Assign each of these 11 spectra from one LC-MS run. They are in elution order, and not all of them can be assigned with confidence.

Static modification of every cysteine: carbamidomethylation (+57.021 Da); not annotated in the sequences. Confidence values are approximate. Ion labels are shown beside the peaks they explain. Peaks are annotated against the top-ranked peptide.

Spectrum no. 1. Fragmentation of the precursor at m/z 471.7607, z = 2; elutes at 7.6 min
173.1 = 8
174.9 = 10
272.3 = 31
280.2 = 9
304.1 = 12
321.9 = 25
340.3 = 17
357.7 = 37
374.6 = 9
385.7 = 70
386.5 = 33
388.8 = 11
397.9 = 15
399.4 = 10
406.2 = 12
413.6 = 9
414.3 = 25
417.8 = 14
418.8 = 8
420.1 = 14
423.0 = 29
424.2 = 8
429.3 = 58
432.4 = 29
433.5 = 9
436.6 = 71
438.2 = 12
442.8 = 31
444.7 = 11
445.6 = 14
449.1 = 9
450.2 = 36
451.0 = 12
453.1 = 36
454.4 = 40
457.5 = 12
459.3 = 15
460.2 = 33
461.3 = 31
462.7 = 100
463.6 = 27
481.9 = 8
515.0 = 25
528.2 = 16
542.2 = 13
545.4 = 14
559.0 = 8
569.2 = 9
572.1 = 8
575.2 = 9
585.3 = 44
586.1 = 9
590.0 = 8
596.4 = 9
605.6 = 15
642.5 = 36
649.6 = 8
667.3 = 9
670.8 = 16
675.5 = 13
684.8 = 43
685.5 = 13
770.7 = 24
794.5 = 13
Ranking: unassigned

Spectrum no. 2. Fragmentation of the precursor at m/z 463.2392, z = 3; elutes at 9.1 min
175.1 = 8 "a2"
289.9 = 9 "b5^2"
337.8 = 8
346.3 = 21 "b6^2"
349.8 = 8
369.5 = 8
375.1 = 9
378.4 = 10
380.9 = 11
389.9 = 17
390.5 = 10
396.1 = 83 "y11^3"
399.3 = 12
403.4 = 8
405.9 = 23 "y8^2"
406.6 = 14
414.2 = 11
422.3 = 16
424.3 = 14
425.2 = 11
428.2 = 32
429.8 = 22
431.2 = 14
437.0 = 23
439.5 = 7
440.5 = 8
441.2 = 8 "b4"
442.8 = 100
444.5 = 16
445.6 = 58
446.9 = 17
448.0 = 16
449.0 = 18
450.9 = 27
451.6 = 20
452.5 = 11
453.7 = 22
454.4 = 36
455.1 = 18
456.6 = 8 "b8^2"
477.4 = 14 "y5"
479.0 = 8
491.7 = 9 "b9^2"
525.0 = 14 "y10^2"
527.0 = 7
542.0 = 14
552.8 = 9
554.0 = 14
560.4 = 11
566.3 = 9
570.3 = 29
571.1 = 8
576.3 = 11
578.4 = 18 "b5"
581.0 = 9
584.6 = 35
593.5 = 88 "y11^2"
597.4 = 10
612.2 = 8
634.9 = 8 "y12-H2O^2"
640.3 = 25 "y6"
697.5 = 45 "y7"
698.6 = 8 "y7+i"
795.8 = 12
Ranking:
1. TTHTHLGYASATK | 99%
Precursor error: +4.7 ppm

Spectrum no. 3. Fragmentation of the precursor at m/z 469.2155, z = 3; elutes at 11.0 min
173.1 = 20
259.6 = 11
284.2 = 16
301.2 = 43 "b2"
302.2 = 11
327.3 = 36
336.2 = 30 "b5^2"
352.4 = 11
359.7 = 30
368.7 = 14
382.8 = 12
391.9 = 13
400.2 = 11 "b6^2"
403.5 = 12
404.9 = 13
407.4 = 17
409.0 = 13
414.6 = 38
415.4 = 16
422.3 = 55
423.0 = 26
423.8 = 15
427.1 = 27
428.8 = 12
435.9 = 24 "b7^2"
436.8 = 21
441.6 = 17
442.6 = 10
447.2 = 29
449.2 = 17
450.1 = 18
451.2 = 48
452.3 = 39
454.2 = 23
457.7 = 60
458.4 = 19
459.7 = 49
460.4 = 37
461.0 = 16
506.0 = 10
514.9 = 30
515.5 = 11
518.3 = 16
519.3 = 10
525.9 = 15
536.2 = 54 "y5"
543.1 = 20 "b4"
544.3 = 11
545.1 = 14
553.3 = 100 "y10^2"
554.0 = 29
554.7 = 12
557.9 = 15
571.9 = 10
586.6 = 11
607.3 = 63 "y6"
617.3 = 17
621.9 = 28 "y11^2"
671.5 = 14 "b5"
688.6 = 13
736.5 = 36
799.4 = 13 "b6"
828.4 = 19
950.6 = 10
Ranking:
1. YHLEQQAEHGGH | 95%
Precursor error: +5.4 ppm

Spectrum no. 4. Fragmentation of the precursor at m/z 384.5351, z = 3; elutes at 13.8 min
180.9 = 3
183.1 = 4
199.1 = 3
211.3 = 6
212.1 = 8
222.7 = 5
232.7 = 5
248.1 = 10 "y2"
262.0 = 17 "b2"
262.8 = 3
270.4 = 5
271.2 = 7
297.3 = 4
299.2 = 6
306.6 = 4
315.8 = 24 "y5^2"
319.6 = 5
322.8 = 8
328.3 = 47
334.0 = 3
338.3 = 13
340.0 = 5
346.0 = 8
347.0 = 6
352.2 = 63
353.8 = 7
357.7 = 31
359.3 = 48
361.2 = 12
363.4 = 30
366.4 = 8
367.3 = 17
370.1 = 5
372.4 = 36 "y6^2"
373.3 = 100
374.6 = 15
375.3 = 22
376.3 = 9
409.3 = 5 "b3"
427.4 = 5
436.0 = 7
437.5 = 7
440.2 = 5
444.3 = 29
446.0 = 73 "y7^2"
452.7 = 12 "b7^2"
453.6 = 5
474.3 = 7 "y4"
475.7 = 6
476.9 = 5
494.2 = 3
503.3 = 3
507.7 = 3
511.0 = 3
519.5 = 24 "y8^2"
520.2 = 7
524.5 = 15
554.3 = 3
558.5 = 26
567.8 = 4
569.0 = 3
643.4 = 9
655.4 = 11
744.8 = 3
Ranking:
1. NM(ox)FIRPETK | 90%
Precursor error: +2.6 ppm

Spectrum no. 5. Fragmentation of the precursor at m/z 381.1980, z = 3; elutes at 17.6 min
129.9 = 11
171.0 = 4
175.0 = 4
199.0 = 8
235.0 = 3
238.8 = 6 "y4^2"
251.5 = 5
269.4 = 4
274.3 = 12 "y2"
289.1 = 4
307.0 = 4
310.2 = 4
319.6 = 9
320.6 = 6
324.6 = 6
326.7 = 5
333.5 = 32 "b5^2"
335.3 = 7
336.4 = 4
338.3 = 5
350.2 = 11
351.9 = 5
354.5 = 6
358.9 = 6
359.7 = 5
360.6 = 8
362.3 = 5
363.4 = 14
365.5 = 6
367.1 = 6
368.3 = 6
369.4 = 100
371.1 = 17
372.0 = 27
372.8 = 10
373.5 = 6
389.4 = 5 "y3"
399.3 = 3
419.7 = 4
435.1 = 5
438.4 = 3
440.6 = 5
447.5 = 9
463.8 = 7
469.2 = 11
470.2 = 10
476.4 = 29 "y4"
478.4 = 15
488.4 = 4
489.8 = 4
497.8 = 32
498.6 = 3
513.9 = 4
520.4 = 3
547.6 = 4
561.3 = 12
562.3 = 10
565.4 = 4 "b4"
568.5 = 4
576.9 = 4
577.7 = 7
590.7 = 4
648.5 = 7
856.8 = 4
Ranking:
1. LHQWTSDVR | 75%
2. another sequence or form | 25%

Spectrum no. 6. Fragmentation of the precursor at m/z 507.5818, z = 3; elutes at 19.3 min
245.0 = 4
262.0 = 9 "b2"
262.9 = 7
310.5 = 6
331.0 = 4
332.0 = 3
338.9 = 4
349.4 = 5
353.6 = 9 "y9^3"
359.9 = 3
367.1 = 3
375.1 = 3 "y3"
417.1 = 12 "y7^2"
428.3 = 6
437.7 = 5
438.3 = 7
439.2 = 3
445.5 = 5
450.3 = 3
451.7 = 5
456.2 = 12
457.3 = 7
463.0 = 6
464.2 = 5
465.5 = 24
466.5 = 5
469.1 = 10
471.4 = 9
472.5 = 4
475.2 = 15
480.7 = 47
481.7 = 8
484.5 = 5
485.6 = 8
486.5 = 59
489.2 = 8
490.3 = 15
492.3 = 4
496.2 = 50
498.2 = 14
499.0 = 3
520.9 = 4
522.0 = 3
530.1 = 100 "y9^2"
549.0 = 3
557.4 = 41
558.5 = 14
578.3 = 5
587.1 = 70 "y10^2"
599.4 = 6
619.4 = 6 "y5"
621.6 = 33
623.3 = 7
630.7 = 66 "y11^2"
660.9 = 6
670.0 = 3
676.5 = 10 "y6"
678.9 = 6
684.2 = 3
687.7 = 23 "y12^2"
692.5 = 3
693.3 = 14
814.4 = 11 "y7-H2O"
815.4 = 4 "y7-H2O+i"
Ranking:
1. M(ox)NSNPERGPFSLR | 99%
Precursor error: +2.2 ppm

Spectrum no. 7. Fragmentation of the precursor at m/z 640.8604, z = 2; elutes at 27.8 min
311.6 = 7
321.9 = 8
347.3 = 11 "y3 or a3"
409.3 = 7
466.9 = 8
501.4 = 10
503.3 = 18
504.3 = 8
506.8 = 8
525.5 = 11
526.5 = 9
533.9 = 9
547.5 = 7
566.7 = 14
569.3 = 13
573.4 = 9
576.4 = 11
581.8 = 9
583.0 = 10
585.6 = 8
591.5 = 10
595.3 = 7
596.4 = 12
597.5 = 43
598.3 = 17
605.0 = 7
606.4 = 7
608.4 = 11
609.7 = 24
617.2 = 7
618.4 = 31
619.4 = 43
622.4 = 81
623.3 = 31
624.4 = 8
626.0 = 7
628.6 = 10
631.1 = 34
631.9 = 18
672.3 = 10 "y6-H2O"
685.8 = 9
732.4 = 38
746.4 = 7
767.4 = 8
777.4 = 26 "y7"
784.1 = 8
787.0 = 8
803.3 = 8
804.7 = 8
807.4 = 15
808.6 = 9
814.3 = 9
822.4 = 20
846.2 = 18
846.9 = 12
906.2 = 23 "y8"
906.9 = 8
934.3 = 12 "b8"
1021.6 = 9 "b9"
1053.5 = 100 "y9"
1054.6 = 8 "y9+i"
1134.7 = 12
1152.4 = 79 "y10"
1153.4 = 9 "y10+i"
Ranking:
1. KVFESTLESIK | 95%
Precursor error: +3.0 ppm

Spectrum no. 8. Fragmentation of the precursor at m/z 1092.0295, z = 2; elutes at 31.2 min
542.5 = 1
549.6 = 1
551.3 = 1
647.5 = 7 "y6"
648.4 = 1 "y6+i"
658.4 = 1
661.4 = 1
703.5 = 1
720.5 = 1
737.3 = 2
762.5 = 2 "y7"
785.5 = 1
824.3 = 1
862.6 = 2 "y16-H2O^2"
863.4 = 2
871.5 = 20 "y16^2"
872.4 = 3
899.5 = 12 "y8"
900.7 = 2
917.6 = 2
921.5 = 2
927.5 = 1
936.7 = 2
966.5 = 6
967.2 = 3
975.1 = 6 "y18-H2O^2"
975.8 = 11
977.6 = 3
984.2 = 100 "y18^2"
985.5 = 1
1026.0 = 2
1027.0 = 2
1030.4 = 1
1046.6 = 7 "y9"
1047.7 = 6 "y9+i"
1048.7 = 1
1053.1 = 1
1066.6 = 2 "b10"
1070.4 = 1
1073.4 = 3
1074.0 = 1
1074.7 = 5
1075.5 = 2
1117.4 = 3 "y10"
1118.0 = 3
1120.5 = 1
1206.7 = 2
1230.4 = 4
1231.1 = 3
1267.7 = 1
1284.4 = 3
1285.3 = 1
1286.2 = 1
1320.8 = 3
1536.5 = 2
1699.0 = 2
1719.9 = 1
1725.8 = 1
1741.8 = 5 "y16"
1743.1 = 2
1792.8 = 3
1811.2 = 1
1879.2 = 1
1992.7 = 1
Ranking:
1. TDPQPNNSVIAFHDNSSAIR | 90%
Precursor error: +1.9 ppm

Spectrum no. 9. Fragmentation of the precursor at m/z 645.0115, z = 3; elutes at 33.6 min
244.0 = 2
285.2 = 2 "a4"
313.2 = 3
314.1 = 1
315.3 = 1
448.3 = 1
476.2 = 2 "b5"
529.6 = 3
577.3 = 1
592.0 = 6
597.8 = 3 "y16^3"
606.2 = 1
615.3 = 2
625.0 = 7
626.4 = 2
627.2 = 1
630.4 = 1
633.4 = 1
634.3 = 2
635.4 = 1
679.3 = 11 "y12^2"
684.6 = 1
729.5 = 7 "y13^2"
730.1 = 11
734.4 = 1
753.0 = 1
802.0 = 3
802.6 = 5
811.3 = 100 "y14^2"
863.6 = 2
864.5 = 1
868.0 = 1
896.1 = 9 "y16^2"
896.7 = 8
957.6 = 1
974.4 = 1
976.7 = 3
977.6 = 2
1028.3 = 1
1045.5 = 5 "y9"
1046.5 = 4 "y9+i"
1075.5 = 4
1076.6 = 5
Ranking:
1. AAGIYTPTISGQEEALRR | 90%
Precursor error: +3.2 ppm

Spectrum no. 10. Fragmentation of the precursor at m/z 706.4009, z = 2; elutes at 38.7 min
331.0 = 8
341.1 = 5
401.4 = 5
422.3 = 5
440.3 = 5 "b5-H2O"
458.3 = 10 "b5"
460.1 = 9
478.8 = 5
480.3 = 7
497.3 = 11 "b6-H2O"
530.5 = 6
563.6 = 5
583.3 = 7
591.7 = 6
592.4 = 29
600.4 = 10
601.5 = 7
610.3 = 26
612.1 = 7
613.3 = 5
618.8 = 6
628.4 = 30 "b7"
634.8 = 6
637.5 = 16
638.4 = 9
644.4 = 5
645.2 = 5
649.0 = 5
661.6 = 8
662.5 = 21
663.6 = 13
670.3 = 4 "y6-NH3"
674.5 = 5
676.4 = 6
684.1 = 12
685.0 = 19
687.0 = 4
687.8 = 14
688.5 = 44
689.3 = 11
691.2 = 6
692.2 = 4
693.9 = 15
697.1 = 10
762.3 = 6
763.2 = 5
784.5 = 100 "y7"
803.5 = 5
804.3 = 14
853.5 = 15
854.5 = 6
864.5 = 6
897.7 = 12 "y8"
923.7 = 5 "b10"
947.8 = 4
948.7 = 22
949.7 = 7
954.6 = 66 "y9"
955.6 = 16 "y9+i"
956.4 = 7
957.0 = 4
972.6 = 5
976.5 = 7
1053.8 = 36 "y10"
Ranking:
1. STGIVGLPVVENAR | 99%
Precursor error: +3.0 ppm

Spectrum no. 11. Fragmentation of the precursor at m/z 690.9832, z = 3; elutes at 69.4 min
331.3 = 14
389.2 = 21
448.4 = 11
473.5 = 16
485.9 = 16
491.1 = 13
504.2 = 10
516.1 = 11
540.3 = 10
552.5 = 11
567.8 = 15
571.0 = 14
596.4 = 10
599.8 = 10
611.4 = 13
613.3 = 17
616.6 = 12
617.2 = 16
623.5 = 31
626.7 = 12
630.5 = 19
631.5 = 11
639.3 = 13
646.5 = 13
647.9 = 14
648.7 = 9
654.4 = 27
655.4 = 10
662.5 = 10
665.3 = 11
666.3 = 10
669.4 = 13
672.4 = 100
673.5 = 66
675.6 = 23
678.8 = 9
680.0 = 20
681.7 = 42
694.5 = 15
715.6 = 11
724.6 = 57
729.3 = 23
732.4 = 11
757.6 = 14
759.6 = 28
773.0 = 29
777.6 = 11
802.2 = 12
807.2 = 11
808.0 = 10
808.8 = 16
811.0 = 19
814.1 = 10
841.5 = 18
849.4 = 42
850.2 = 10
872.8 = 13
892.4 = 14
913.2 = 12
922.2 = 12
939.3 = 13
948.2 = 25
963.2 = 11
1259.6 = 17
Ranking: unassigned

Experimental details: Proteolytic enzyme: trypsin. Which fragmentation method? CID. Fragment tolerance: 0.5 m/z.